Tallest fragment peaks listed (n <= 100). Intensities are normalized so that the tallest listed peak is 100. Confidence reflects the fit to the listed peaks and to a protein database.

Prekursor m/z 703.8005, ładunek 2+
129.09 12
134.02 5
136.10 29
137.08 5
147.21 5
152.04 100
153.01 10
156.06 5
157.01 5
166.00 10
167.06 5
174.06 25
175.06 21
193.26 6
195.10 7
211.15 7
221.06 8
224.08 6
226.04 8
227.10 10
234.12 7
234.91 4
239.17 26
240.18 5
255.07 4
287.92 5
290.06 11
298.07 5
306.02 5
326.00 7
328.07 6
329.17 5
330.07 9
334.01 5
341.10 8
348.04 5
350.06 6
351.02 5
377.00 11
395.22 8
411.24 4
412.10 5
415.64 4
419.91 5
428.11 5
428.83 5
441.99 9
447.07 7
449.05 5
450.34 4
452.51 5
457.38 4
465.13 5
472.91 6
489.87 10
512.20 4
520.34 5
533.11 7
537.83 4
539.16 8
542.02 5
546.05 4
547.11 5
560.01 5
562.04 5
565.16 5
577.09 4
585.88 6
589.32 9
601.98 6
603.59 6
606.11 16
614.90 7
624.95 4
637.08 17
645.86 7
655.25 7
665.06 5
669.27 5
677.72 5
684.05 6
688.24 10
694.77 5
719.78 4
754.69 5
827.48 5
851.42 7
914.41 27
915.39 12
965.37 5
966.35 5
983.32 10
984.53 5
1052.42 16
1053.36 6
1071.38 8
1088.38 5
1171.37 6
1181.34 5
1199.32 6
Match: HTSS(ph)PEVVAEDR (confidence 90%); else HTS(ph)SPEVVAEDR (confidence 5%)
PTMs: phosphorylation on S4 | Calculated monoisotopic mass: 1405.5875 Da | Matched intensity: 19% | Bond coverage: 6 of 11 | Protein match: Rho family-interacting cell polarization regulator 1 (Ripor1, Q68FE6) | Neutral mass: 1405.586 Da
What each peak is for the first candidate: 290.06 = y2, 589.32 = y5, 688.24 = y6, 914.41 = y8, 239.17 = b2, 326.00 = b3, 157.01 = y1-H2O, 983.32 = y9-H3PO4, 1171.37 = y11-H3PO4, 221.06 = b2-H2O, 395.22 = b4-H3PO4, 211.15 = a2, 298.07 = a3, 465.13 = a4, 915.39 = y8+i

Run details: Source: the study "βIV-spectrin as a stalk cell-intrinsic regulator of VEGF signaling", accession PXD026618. Derived from Mus musculus. Recorded for this sample: material: endothelial cells; extract: phosphopeptide enrichment, TiO2. Instrument: Orbitrap Fusion Lumos. Fragment masses are of low resolution, good to about 0.5 m/z.